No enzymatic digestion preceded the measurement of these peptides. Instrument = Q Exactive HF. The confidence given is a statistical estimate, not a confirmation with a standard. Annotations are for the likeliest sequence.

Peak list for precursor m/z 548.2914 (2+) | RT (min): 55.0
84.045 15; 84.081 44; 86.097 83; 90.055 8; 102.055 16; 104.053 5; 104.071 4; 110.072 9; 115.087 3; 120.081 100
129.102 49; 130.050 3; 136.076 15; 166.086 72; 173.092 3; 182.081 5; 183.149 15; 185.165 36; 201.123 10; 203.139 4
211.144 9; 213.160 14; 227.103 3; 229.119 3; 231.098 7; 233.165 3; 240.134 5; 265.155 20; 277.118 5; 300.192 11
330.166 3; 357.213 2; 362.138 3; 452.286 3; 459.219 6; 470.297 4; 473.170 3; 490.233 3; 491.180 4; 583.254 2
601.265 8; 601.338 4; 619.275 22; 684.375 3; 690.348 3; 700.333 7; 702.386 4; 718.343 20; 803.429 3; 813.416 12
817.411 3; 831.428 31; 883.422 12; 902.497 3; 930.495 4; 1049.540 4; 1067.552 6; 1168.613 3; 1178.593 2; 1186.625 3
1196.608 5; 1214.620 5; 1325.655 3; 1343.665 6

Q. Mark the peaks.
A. 166.086: y1 +F; 265.155: y2 +V; 883.422: y7; 213.160: b2 +IV; 470.297: b4 +KE; 601.338: b5 +M; 702.386: b6 +T; 831.428: b7 +E; 930.495: b8 +V; 452.286: b4-H2O; 684.375: b6-H2O; 813.416: b7-H2O; 185.165: a2; 803.429: a7; 902.497: a8; 201.123: int(EV-CO); 229.119: int(EV); 231.098: int(TE); 330.166: int(TEV); 357.213: int(VKE); 362.138: int(EMT); 490.233: int(KEMT); 491.180: int(EMTE); 84.045: imm(E-H2O); 84.081: imm(K-NH3); 86.097: imm(L/I); 102.055: imm(E); 104.053: imm(M); 120.081: imm(F)

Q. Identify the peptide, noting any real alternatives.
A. IVKEMTEVF - almost certain, 99%

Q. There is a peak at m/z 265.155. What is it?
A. You are looking at y2 at m/z 265.155, which corresponds to the last 2 residues (VF), charge 1+.

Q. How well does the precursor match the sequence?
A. We calculate m/z 548.2914, so the error is +0.1 ppm.